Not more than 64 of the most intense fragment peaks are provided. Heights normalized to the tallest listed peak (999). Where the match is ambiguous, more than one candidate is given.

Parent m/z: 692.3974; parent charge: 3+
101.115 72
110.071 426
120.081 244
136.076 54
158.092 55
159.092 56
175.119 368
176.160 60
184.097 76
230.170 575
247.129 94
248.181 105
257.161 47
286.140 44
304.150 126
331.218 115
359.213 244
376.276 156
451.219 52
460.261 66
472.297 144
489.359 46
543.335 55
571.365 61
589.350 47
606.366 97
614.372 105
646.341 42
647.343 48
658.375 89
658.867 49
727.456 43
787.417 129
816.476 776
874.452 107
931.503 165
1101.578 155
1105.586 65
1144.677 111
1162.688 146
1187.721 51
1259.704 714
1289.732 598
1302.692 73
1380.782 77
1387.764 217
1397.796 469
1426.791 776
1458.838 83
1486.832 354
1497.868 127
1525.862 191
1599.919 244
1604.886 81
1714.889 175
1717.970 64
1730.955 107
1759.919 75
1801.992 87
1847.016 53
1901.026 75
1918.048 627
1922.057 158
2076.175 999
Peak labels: y1 = 175.12, y5 = 589.35, y8 = 816.48, y9 = 931.50, b1 = 359.21, b2 = 472.30, b3 = 658.38, b4 = 787.42, b5 = 1144.68, b6 = 1259.70, b7++ = 658.87, b8 = 1387.76, b9 = 1486.83, b10 = 1599.92, b11 = 1730.96, b12 = 1801.99, y1-NH3 = 158.09, y2-NH3 = 257.16, a1 = 331.22, a9 = 1458.84, immonium W = 159.09, cleaved tag = 230.17
Candidate: (tmt)-ELWEK(tmt)N(deam)GAVIMAVR (0.99)
PTMs: a TMT 6/10/11-plex tag on the N-terminus, a TMT 6/10/11-plex tag on K5 and deamidation on N6
Formula: C88[13C]8H157N21[15N]2O25S
Matched intensity: 40%
Bond coverage: 13 of 13
From protein: Peroxiredoxin-like 2A (PRXL2A, Q9BRX8)
Residues: 68-81
Residues the ladder does not order: none

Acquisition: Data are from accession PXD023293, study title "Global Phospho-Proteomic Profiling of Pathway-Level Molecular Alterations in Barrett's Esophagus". Source organism: Homo sapiens. The peptides result from digestion with trypsin. The mass spectrometer was Q Exactive HF-X. These are deconvoluted peaks, so an ion of higher charge, the precursor included, can appear at its 1+ m/z.